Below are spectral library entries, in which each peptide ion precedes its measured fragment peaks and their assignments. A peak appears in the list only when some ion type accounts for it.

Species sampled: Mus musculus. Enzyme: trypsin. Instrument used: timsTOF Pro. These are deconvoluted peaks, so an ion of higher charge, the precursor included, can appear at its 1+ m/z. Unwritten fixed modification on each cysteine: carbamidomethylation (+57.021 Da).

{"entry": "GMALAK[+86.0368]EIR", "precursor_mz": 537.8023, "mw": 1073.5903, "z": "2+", "x": [260.10, 288.20, 345.20, 373.19, 416.23, 417.24, 444.23, 613.36, 630.36, 631.38, 658.36, 684.40, 702.41, 787.40, 797.49, 815.50, 868.52, 886.53, 900.48, 1017.58, 1074.60], "abundance": [134, 36, 56, 83, 47, 153, 65, 31, 15, 545, 76, 45, 34, 53, 38, 788, 38, 999, 44, 49, 257], "label": ["b3+", "y2+", "a4+", "b4+", "a5+", "y3+", "b5+", "y4-H2O+", "a6+", "y4+", "b6+", "y5-H2O+", "y5+", "b7+", "y6-H2O+", "y6+", "y7-H2O+", "y7+", "b8+", "y8+", "p+"]}
Confidence: 90%

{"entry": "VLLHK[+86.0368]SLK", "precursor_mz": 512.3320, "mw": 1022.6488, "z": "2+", "x": [326.24, 347.23, 349.71, 382.74, 503.32, 561.36, 698.42, 746.46, 764.46, 793.49, 811.51, 859.54, 877.55, 924.59], "abundance": [13, 30, 37, 33, 15, 210, 379, 19, 26, 47, 999, 32, 127, 442], "label": ["b3+", "y3+", "y5++", "b6++", "p-H2O++", "y4+", "y5+", "b6-H2O+", "b6+", "y6-H2O+", "y6+", "b7-H2O+", "b7+", "y7+"]}
Confidence: 90%